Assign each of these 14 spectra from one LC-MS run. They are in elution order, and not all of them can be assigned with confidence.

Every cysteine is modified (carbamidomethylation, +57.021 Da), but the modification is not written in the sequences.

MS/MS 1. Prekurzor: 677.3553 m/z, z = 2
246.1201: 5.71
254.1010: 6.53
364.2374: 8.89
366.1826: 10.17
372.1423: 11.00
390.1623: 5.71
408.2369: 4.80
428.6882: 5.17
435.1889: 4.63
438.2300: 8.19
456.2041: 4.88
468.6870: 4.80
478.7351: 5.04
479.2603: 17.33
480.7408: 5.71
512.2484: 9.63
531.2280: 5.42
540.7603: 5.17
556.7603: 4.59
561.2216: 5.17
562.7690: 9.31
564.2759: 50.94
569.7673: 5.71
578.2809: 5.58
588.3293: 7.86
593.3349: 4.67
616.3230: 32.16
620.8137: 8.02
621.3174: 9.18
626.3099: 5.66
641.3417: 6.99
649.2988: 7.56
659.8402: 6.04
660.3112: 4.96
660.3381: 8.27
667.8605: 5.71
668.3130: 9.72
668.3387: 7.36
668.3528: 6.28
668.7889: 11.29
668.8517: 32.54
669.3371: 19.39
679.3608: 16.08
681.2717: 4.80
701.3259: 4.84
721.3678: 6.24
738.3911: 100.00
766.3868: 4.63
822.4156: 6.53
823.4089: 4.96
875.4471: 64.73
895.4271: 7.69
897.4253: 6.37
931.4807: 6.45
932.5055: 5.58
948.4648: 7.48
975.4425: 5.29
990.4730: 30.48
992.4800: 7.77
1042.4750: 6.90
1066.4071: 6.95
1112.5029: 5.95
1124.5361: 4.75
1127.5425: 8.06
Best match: LLHDHPESLHR
Probability: 0.75
Peak annotations: b3 (364.2374); y3-NH3 (408.2369); y7++ (438.2300); b4 (479.2603); y9++ (564.2759); a5 (588.3293); b5 (616.3230); y10++ (620.8137); y10++ 13C (621.3174); y5 (641.3417); precursor-H2O++ (668.3528); precursor-NH3++ (668.8517); y6-NH3 (721.3678); y6 (738.3911); y7 (875.4471); y8 (990.4730); y9 (1127.5425)

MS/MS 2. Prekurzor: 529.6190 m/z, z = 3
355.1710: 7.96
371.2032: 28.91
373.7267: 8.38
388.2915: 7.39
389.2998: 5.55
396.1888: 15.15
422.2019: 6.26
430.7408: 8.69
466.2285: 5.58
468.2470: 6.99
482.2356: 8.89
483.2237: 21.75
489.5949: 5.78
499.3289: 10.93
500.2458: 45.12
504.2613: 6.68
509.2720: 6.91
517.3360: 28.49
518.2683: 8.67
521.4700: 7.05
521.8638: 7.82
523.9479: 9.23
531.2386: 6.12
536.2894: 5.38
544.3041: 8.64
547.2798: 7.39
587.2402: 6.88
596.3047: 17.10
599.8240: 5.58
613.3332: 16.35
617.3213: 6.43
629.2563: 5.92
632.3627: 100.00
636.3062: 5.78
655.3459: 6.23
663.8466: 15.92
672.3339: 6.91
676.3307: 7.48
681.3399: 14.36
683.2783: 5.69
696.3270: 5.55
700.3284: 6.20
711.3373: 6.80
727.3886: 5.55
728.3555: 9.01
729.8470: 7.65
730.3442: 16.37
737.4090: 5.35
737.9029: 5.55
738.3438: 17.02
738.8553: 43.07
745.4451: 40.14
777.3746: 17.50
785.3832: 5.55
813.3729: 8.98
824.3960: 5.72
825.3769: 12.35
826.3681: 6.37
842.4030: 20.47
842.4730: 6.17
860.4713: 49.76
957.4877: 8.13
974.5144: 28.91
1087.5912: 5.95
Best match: unassigned

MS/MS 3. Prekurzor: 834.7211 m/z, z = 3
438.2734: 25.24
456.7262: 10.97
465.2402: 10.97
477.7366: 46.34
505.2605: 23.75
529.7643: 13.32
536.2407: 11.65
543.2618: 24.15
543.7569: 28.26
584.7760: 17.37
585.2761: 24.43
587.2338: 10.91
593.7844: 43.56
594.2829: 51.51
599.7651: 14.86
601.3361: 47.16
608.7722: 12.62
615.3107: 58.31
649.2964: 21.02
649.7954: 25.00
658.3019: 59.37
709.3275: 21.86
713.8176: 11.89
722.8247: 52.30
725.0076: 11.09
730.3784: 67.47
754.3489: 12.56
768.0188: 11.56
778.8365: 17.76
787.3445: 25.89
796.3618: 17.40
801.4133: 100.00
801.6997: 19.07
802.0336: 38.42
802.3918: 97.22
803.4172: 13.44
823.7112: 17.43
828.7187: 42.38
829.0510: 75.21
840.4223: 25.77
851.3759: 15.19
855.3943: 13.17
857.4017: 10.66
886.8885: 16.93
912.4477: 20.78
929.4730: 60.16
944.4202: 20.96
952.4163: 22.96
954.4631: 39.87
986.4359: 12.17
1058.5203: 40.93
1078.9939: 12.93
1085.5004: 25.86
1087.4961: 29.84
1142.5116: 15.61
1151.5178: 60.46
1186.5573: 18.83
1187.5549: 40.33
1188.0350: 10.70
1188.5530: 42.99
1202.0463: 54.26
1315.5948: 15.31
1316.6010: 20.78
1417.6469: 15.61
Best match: no peptide assigned

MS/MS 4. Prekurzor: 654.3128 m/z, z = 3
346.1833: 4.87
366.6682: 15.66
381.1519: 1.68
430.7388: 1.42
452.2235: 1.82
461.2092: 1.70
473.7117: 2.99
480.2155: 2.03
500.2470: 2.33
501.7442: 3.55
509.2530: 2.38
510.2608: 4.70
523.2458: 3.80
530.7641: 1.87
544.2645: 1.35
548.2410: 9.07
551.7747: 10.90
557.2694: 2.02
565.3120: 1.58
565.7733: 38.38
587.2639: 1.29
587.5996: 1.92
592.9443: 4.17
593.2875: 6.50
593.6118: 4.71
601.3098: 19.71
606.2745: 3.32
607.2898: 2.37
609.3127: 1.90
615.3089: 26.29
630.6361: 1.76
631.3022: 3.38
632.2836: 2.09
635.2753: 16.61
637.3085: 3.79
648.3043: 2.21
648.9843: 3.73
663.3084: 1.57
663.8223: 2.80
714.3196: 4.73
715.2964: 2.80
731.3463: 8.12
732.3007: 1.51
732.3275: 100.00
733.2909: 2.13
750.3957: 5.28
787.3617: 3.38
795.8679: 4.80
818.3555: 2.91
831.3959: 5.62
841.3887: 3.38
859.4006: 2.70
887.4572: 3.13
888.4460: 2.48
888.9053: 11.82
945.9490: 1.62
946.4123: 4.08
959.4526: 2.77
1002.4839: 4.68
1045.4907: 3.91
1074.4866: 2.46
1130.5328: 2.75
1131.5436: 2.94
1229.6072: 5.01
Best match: no peptide assigned

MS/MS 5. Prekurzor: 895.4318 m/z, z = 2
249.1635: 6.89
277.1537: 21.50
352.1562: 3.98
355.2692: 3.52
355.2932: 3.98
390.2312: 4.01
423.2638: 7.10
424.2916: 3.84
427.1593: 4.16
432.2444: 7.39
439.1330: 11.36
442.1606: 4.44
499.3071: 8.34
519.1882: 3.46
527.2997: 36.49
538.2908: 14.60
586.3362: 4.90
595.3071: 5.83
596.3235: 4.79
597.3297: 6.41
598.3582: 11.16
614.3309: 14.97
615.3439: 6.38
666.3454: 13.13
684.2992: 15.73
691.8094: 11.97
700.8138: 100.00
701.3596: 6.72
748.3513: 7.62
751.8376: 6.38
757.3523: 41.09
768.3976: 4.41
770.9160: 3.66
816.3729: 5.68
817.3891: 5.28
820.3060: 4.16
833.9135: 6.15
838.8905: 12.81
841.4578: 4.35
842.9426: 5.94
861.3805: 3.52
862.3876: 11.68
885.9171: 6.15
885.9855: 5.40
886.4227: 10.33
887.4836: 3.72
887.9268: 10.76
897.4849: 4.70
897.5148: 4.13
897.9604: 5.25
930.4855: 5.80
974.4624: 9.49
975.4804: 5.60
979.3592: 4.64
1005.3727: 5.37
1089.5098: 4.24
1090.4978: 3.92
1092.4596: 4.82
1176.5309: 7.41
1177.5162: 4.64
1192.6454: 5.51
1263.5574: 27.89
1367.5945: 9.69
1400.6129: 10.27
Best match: no peptide assigned

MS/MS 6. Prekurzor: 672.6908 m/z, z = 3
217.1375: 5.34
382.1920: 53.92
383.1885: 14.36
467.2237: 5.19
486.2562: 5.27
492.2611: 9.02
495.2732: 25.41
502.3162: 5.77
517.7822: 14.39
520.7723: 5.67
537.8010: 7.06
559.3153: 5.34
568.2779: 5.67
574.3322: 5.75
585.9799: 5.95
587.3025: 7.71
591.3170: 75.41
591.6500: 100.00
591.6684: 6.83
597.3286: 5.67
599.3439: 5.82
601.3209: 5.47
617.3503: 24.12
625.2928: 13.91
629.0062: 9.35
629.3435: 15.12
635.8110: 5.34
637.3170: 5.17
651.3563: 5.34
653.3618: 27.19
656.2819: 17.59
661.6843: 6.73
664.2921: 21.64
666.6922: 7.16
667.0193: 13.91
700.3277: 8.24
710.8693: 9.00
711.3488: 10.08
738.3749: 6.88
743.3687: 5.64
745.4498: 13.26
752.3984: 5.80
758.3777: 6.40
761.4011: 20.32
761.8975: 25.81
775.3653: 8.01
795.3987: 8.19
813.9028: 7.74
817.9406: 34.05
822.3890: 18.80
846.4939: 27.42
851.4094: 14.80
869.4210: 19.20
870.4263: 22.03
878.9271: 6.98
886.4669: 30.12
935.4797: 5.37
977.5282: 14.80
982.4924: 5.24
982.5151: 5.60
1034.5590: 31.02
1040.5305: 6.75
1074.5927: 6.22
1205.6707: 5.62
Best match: no confident match

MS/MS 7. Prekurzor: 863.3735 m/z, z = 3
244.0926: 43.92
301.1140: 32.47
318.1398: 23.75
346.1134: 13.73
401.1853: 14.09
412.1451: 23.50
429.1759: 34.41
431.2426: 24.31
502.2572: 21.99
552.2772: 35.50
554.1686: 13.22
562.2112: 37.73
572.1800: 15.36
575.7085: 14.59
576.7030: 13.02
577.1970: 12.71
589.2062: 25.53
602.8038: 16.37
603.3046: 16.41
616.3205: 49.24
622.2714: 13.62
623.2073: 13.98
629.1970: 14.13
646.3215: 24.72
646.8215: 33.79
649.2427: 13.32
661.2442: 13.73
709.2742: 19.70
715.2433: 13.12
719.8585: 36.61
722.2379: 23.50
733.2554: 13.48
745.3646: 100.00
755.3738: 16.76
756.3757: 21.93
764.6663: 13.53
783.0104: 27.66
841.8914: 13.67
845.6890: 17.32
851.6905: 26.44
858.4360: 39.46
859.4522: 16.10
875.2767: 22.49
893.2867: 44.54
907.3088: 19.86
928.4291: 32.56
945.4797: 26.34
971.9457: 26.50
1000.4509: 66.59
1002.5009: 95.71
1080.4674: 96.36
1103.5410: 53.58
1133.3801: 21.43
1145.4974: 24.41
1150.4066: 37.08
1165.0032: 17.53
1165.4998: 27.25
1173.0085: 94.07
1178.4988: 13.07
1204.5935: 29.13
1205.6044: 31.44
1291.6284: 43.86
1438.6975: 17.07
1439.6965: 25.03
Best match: no reliable match

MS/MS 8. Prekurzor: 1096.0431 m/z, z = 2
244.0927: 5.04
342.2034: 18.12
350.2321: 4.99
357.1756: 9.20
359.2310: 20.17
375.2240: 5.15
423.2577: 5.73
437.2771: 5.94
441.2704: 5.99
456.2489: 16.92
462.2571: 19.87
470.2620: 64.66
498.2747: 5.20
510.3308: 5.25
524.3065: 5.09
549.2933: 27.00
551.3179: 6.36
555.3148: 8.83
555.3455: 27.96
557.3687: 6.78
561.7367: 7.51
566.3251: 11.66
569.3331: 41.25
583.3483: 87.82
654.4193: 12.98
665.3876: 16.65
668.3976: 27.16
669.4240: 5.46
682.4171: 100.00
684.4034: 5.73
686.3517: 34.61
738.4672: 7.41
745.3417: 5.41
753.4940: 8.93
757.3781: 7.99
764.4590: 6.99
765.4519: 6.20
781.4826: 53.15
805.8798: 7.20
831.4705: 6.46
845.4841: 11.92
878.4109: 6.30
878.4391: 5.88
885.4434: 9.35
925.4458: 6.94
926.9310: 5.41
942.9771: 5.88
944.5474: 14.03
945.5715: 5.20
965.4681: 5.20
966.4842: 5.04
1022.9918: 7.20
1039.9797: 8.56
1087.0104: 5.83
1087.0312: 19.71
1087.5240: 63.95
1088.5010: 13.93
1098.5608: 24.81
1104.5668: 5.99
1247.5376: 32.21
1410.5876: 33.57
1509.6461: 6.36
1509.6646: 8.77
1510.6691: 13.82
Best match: no peptide assigned

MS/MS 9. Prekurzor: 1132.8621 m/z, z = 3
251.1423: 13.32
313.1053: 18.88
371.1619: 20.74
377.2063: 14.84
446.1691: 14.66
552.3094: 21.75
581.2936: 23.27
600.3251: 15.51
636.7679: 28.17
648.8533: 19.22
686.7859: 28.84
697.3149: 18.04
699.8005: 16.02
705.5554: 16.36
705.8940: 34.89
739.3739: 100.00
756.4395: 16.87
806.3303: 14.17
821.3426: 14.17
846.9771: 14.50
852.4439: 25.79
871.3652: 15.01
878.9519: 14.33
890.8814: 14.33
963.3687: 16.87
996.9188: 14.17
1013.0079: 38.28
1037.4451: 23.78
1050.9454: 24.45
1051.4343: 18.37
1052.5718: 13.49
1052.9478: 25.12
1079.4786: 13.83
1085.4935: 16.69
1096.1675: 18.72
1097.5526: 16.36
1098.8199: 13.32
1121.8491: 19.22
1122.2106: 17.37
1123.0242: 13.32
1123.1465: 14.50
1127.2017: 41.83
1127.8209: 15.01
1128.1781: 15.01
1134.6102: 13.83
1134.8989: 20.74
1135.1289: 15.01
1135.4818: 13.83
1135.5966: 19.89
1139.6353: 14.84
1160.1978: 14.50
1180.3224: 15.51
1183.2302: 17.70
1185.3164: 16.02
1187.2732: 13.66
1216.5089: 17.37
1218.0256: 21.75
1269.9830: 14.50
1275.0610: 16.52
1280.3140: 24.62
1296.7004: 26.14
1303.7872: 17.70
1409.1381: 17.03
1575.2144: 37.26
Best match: IHCVADSDCVNTPGDIACLPFSIIPQHTEK picked at isotope +2
Probability: 0.60
Other candidates: IHCVADSDCVN[Deamidated]TPGDIACLPFSIIPQHTEK picked at isotope +1 (0.20)
Either deamidation, or the instrument picked a heavier isotope.
Peak annotations (first sequence): y3 (377.2063); CVAD internal (446.1691); b5 (581.2936); y10++ (600.3251); y11++ (648.8533); b12++ (686.7859); y6 (739.3739); b15++ (821.3426); y7 (852.4439); y9 (1052.5718); y11 (1296.7004)

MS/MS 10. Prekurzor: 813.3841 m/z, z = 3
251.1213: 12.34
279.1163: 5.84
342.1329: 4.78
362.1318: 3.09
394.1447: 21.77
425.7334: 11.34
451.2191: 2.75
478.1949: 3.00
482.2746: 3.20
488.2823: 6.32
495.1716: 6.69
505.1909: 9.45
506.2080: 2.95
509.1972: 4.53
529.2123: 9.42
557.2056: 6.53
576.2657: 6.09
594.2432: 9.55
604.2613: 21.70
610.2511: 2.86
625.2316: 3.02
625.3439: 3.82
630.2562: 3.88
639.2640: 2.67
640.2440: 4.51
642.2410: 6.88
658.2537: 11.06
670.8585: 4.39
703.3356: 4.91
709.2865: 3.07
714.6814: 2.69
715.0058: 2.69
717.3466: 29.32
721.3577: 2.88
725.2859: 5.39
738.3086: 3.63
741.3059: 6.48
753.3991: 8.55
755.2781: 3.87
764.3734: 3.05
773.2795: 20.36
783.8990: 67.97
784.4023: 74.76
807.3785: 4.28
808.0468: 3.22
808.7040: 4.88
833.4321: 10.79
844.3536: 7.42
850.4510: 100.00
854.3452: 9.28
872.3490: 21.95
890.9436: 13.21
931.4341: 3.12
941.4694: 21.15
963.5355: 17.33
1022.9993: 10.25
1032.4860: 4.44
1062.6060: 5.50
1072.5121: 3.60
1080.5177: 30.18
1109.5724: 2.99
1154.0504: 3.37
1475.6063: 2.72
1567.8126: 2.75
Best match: MFDYTDVPEEFVLPGAHAIER picked at isotope +2
Probability: 0.90
Molecular formula: C111H162N26O34S
Share of listed intensity explained: 43%
Bonds covered: 12 of 20
Peak annotations: a2 (251.1213); b2 (279.1163); b3 (394.1447); y8++ (425.7334); y9++ (482.2746); y4 (488.2823); DYTD internal (495.1716); a4 (529.2123); b4 (557.2056); y5 (625.3439); a5 (630.2562); b5-H2O (640.2440); b5 (658.2537); y7 (753.3991); b6 (773.2795); y8-NH3 (833.4321); a7 (844.3536); y8 (850.4510); b7-H2O (854.3452); b7 (872.3490); y9 (963.5355); y10 (1062.6060)

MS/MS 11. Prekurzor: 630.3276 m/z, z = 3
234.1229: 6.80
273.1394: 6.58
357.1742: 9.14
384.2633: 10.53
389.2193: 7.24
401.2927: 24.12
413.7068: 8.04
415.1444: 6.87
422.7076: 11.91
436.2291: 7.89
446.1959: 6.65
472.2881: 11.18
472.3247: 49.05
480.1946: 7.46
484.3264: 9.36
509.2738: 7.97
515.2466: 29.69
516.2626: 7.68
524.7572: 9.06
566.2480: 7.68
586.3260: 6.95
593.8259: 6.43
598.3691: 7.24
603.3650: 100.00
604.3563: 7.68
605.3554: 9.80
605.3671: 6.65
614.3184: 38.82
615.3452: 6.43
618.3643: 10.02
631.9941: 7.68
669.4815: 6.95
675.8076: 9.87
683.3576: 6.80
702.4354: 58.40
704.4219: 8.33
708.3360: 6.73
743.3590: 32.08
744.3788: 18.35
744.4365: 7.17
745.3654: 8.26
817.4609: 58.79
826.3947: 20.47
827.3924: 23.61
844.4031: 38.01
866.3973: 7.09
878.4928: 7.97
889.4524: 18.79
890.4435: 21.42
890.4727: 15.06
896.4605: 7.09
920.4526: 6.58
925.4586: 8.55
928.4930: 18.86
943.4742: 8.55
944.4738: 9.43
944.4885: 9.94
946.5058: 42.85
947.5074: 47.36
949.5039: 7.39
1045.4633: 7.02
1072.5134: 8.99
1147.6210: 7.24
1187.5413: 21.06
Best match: KEEQVE[Methyl]SVEDVMALIR
Probability: 0.50
Peak annotations: EQV internal (357.1742); y3-NH3 (384.2633); y3 (401.2927); b7-H2O++ (413.7068); b7++ (422.7076); y4 (472.3247); b4 (515.2466); y5 (603.3650); b5 (614.3184); y6 (702.4354); y7 (817.4609); b7-H2O (826.3947); b7 (844.4031); b8-H2O (925.4586); y8-H2O (928.4930); b8 (943.4742); b8 13C (944.4738); y8 (946.5058); y8 13C (947.5074); b9 (1072.5134); b10 (1187.5413)

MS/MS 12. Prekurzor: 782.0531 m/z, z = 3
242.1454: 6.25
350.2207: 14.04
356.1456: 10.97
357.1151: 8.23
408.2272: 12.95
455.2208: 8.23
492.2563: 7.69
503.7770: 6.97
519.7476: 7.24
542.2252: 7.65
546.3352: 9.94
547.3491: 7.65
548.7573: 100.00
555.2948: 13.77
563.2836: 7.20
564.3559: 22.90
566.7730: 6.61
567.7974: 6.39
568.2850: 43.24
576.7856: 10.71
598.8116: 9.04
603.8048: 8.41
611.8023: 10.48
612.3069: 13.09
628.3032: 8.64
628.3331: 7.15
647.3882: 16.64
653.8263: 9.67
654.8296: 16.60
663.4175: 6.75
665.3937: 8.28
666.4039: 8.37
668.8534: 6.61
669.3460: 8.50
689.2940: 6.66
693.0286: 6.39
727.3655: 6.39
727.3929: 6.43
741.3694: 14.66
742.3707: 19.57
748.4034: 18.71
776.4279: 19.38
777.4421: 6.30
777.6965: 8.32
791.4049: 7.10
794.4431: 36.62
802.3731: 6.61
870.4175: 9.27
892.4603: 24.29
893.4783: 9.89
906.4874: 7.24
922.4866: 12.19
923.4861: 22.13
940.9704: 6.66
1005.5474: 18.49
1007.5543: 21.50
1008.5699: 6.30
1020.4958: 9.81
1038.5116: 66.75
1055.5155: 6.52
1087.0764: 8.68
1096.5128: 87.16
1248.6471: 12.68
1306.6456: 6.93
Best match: none found

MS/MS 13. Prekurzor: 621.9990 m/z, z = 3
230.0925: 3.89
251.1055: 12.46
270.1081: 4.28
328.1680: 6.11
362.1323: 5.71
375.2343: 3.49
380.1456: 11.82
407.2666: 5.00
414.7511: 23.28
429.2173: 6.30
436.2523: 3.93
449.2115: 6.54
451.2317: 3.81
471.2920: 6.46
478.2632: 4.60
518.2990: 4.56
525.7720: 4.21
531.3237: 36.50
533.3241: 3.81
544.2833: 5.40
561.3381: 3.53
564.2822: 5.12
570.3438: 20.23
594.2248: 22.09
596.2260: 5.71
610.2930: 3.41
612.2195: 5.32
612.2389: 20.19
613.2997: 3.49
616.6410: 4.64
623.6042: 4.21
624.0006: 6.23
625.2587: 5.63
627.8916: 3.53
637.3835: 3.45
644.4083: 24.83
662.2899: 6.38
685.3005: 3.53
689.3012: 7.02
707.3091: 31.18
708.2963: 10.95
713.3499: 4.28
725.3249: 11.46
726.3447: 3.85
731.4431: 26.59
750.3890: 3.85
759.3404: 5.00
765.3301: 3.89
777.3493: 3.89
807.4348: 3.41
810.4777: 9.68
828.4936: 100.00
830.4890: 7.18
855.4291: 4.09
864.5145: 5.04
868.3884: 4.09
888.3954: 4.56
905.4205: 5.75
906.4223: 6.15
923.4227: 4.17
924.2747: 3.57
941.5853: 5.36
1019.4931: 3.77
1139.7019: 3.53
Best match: DYTMTIPTLPALGSLTR[Methyl]
Probability: 0.35
Peak annotations: a2 (251.1055); b3-H2O (362.1323); b3 (380.1456); y8++ (414.7511); y9++ (471.2920); y11-H2O++ (561.3381); y11++ (570.3438); b5-H2O (594.2248); b5 (612.2389); b6-H2O (707.3091); b6 (725.3249); y7 (731.4431); y8-H2O (810.4777); y8 (828.4936); b8-H2O (905.4205); b8-H2O 13C (906.4223); b8 (923.4227); y9 (941.5853)

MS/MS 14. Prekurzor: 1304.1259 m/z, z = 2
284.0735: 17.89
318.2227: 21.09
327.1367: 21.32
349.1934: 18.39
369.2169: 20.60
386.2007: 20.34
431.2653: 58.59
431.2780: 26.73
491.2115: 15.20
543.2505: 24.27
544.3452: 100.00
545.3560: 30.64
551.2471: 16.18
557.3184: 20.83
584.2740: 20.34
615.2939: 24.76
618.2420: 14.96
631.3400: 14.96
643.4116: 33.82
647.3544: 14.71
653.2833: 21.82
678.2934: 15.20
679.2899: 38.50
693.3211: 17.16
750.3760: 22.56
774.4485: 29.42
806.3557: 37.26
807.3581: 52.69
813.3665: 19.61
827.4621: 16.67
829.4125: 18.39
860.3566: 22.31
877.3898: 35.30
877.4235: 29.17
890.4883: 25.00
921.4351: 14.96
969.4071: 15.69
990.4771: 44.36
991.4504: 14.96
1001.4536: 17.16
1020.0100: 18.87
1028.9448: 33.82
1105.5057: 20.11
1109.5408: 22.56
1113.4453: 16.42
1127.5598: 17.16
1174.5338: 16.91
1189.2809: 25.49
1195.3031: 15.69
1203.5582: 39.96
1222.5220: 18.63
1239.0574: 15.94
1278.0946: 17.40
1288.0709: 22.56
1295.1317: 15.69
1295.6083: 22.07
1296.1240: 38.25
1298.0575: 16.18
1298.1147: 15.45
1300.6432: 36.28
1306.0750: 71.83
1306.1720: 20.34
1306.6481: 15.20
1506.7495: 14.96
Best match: LFECQQALN[Deamidated]DGAQEIDMVINIGK
Probability: 0.70
Other candidates: LFECQQALNDGAQ[Deamidated]EIDMVINIGK (0.15)
Too few site-determining ions to place the modification firmly.
Peak annotations (first sequence): y4 (431.2653); y5 (544.3452); y6 (643.4116); b5 (678.2934); y7 (774.4485); b6 (806.3557); b7-NH3 (860.3566); b7 (877.3898); b8 (990.4771); b9 (1105.5057); y20++ (1109.5408); y22-NH3++ (1239.0574); precursor-H2O++ (1295.1317); precursor-NH3++ (1295.6083)

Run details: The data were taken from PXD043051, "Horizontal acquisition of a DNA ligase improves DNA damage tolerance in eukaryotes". Sample organism: Adineta vaga. Recorded for this sample: material: whole animal soluble protein extract. Digestion was done with trypsin. The mass spectrometer was timsTOF Pro.